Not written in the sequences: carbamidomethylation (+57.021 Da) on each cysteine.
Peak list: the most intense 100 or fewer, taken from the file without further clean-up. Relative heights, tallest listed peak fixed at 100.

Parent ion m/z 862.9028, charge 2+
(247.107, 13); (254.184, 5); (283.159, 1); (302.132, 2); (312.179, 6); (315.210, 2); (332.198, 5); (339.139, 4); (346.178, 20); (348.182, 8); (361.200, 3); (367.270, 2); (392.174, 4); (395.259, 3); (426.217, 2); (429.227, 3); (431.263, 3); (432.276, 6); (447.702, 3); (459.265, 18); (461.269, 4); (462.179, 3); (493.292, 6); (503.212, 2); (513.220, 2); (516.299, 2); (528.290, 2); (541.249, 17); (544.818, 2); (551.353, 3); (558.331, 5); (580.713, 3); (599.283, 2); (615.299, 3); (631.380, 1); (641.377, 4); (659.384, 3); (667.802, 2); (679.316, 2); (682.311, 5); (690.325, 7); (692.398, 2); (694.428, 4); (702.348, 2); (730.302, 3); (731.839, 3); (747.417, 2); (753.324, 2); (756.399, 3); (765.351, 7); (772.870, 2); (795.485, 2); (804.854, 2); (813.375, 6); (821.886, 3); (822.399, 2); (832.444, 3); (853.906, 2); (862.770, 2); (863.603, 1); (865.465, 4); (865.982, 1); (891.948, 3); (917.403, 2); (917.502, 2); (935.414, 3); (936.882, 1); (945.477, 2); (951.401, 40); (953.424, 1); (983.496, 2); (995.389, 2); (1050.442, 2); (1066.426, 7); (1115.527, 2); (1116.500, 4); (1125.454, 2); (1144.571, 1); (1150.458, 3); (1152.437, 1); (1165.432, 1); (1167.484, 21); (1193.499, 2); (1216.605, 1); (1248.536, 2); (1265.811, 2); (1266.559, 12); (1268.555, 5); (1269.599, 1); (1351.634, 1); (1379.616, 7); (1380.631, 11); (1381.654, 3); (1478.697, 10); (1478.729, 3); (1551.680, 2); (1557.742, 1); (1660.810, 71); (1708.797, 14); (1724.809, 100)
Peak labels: {"312.179": "y2 +HR", "426.217": "y3 +N", "541.249": "y4 +D", "765.351": "y6 +SH", "447.702": "y7^2+ +E", "951.401": "y8 +G", "1066.426": "y9 +D", "1167.484": "y10 +T", "1266.559": "y11 +V", "1379.616": "y12 +I", "690.325": "y12^2+", "1478.697": "y13 +V", "813.375": "y14^2+ +M[Oxidation]", "247.107": "b2 +VM[Oxidation]", "346.178": "b3 +V", "459.265": "b4 +I", "558.331": "b5 +V", "659.384": "b6 +T", "1150.458": "y10-17", "1248.536": "y11-18", "804.854": "y14-17^2+", "641.377": "b6-18", "756.399": "b7-18", "853.906": "precursor-18^2+", "1724.809": "precursor", "1380.631": "y12 isotope"}
Top hit: VM[Oxidation]VIVTDGESHDNHR, probability 0.99
PTMs: oxidation on M2 | Molecular formula: C70H113N23O26S | Protein: Integrin alpha-1 (ITGA1, P56199) | Location: 275-289 | Taxon: Homo sapiens | Measured neutral mass: 1723.791 Da

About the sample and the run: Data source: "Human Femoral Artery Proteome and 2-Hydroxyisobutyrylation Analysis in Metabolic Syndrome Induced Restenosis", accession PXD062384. The analysed material came from Homo sapiens. Proteolytic enzyme: trypsin. Recorded on timsTOF Pro. Charge deconvolution was applied to those fragments whose charge was readable.